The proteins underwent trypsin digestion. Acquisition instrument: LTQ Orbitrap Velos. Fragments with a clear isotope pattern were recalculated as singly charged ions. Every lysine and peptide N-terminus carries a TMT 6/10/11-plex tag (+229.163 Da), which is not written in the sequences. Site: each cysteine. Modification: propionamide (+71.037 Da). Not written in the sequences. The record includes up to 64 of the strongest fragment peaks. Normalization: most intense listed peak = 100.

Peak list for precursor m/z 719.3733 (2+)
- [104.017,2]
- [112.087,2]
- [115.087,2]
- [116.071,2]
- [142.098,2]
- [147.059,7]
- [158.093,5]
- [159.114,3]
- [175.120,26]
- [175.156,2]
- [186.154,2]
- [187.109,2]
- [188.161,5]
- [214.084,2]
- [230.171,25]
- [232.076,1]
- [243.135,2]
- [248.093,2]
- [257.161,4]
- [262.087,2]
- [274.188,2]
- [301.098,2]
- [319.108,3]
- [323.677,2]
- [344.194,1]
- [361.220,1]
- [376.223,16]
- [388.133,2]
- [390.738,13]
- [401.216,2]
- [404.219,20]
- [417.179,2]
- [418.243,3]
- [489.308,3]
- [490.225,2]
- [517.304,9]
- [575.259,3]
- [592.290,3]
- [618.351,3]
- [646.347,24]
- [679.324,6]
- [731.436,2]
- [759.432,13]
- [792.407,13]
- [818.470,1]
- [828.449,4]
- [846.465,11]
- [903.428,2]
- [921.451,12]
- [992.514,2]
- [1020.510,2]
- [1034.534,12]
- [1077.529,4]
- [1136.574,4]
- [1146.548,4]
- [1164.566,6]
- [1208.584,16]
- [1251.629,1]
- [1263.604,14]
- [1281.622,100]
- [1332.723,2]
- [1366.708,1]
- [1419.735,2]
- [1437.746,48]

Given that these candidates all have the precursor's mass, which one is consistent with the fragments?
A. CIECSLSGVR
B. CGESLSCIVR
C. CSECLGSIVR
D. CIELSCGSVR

Result: D, CIELSCGSVR. b and y ions matched: 13 for A, 6 for B, 7 for C and 17 for D.

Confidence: 99%
What each peak is: 112.087 (immonium R-NH3), 158.093 (y1-NH3), 159.114 (internal SV-CO), 175.120 (y1), 187.109 (internal SV), 230.171 (tag ion), 232.076 (internal CG), 243.135 (internal IE), 257.161 (y2-NH3), 262.087 (internal SC), 274.188 (y2), 301.098 (internal SCG-H2O), 319.108 (internal SCG), 344.194 (y3-NH3), 361.220 (y3), 376.223 (a1), 401.216 (y4-NH3), 404.219 (b1), 418.243 (y4), 489.308 (a2), 517.304 (b2), 575.259 (y5-NH3), 592.290 (y5), 618.351 (a3), 646.347 (b3), 679.324 (y6), 731.436 (a4), 759.432 (b4), 792.407 (y7), 818.470 (a5), 828.449 (b5-H2O), 846.465 (b5), 921.451 (y8), 992.514 (a6), 1020.510 (b6), 1034.534 (y9), 1077.529 (b7), 1136.574 (a8), 1146.548 (b8-H2O), 1164.566 (b8), 1437.746 (p)